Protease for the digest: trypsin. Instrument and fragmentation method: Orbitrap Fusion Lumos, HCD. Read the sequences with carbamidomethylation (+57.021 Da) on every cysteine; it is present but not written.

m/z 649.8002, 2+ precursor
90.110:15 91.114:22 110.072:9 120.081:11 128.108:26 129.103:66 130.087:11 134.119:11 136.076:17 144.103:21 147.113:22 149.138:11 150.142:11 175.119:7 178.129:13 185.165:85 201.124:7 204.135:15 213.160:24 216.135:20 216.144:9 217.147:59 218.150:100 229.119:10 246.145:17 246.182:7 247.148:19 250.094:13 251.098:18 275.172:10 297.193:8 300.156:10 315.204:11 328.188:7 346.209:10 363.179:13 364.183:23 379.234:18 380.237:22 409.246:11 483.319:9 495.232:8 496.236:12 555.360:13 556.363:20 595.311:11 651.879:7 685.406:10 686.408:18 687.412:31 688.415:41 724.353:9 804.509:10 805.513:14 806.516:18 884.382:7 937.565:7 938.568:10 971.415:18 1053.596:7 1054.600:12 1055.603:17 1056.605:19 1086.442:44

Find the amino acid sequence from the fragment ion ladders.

The precursor has m/z 649.8002 and charge 2+, which gives a neutral mass of 1297.586 Da.

The y series goes from the C-terminus, and its starting value is water plus a proton (19.018):
y1 147.113: +128.095 = K
y2 246.182: +99.069 = V
y3 409.246: +163.064 = Y
y 595.311: +186.065 = a gap that fits W, or A + D, or E + G (order open)
y 724.353: +129.042 = E
y 884.382: +160.029 = C(+57.02)
y 971.415: +87.033 = S
y 1086.442: +115.027 = D
From the last y ion to the intact peptide (MH+): 212.15 = a gap that fits L/I + V (order open)

Start at 1.007 (a proton) and follow the b series from the N-terminus:
b2 213.160: +212.153 = a gap that fits L/I + V (order open)
b3 328.188: +115.028 = D

Result: [gap 212.153]DSCE[gap 186.065]YVK, incomplete where a mass is shown.

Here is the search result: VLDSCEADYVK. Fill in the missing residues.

Gap 212.153 -> VL (212.152)
Gap 186.065 -> AD (186.064)
Its calculated mass is 1297.586 Da, and the precursor gives 1297.586.

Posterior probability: 0.99
Explained peaks:
| m/z | ion |
|---|---|
| 129.10 | y1-18 |
| 130.09 | y1-17 |
| 136.08 | imm(Y) |
| 147.11 | y1 |
| 185.17 | a2 |
| 213.16 | b2 |
| 246.18 | y2 |
| 328.19 | b3 |
| 409.25 | y3 |
| 595.31 | y5 |
| 724.35 | y6 |
| 884.38 | y7 |
| 971.42 | y8 |
| 1086.44 | y9 |